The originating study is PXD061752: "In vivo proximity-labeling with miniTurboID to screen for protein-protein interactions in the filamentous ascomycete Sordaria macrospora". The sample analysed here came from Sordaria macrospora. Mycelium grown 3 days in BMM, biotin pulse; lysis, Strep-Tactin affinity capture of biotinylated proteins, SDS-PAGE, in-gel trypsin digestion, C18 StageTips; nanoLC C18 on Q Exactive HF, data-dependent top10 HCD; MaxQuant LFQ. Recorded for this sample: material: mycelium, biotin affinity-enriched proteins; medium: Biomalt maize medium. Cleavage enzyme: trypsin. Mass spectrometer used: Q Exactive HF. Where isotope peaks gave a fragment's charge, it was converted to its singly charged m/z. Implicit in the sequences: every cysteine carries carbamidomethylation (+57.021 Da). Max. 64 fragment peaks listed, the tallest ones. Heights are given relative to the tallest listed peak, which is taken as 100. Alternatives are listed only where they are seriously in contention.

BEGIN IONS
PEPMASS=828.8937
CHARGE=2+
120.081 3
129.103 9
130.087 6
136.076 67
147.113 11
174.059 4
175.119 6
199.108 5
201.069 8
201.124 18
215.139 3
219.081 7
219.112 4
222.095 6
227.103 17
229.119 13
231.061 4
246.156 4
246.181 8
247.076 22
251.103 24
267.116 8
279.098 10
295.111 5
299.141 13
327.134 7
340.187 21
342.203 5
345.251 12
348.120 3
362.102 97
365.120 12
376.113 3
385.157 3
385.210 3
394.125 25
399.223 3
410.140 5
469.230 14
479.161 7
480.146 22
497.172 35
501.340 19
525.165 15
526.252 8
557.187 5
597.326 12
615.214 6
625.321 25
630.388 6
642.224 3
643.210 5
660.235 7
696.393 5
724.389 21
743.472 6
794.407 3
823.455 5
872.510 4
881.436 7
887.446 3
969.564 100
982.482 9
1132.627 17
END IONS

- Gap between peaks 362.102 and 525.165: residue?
  The peaks are 163.063 apart, matching tyrosine (Y) with residue mass 163.063.

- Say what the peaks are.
  y1-H2O 129.103
y1-NH3 130.087
imm. Y 136.076
y1 147.113
internal PE-CO 199.108
a2 219.081
internal PE 227.103
internal DD 231.061
y2 246.181
b2 247.076
internal DY-CO 251.103
internal DY 279.098
internal YY-CO 299.141
internal YY 327.134
internal PEL 340.187
y3 345.251
b3 362.102
internal EGVV 385.210
internal DDY 394.125
internal LEGV 399.223
internal PELE 469.230
a4 497.172
y5 501.340
b4 525.165
internal PELEG 526.252
internal DDYY 557.187
internal PELEGV 625.321
y6 630.388
y7 743.472
y8 872.510
y9 969.564
y10 1132.627

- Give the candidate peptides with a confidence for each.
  {"MDDYYPELEGVVVK": "99%"}

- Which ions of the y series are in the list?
  y1, y2, y3, y5, y6, y7, y8, y9 and y10.

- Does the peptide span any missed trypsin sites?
  No missed cleavages.

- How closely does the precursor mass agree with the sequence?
  With a calculated m/z of 828.8949, the error comes to -1.5 ppm.

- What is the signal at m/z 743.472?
  Peak m/z 743.472 -> y7: the last 7 residues (LEGVVVK), charge 1+.